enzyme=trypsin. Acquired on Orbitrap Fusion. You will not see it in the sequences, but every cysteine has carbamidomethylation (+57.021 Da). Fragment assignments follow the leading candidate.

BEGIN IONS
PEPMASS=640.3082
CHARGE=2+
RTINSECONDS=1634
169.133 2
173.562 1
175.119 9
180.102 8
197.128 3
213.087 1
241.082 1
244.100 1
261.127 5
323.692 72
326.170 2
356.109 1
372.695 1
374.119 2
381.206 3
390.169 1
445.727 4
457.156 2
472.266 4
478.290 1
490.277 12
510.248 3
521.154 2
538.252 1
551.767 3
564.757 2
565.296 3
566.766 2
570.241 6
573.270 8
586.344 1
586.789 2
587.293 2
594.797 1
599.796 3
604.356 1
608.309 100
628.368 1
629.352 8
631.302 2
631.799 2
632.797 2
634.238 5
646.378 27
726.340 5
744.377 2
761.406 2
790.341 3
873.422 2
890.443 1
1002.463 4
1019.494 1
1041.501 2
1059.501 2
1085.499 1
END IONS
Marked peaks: 175.119 y_1, 478.290 y_3, 646.378 y_5, 323.692 y_5^2+, 761.406 y_6, 381.206 y_6^2+, 890.443 y_7, 445.727 y_7^2+, 1019.494 y_8, 510.248 y_8^2+, 261.127 b_2, 390.169 b_3, 634.238 b_5, 629.352 y_5-17, 744.377 y_6-17, 372.695 y_6-17^2+, 873.422 y_7-17, 1002.463 y_8-17, 197.128 b_2-64, 326.170 b_3-64, 570.241 b_5-64, 1041.501 b_9-64, 608.309 p-64^2+, 631.302 p-18^2+, 631.799 p-17^2+, 213.087 int(DP), 356.109 int(EED-18), 374.119 int(EED), 472.266 int(PAFR), 521.154 int(M(+15.99)EED)
Shortlist: {"LM(+15.99)EEDPAFRR": "very strong"}
Modified residues: oxidation on M2
Calculated monoisotopic mass: 1278.6027 Da
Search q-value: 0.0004
Taxon: Homo sapiens
Observed mass: 1278.602 Da